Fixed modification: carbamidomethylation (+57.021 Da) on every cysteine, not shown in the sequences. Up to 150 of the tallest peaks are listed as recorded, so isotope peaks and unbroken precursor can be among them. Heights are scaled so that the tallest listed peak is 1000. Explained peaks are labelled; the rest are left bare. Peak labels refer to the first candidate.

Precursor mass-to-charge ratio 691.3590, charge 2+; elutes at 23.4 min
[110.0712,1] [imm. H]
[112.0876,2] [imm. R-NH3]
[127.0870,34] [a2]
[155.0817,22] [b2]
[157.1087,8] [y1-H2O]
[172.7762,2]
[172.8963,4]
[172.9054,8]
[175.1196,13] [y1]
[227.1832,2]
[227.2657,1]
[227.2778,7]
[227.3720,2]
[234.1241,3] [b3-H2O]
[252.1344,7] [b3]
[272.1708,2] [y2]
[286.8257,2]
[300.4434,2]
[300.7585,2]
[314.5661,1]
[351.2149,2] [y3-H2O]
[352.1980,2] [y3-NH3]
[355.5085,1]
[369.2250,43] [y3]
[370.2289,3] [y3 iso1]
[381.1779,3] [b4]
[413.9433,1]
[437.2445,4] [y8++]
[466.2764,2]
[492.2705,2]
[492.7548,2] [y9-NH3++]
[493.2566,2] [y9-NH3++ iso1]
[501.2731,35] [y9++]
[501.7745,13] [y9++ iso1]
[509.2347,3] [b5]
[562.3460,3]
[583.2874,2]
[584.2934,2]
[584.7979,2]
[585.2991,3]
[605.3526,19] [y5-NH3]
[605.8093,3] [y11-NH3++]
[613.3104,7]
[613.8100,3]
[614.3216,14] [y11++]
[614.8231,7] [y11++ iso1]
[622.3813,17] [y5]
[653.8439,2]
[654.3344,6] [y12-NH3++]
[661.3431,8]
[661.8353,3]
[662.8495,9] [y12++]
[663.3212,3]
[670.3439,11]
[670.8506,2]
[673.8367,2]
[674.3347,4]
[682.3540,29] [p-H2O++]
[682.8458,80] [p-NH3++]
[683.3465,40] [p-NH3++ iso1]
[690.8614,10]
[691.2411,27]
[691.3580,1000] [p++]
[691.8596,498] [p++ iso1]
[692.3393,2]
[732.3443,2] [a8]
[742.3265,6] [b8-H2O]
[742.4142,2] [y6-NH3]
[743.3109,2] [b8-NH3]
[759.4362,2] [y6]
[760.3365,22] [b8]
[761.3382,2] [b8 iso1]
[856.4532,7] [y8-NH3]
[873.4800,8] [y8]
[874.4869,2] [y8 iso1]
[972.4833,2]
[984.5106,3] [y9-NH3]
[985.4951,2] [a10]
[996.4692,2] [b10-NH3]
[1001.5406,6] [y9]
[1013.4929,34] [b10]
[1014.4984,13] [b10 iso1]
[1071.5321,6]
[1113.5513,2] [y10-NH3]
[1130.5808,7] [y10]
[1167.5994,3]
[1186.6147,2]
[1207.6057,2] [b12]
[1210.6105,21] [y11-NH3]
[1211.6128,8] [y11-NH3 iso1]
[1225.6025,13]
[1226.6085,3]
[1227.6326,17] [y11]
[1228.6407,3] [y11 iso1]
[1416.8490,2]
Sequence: GPPQ(deam)QGGHPRPPR 99%
Mods: deamidation on Q4 | Elemental formula: C59H92N22O17 | Calculated monoisotopic mass: 1380.7011 Da | Source protein: Salivary acidic proline-rich phosphoprotein 1/2 (PRH1, P02810) | Location: 110-122 | Species: Homo sapiens | Residues the ladder does not order: P9-R10

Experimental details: In terms of species, the sample is from Homo sapiens. The fragments were produced by HCD.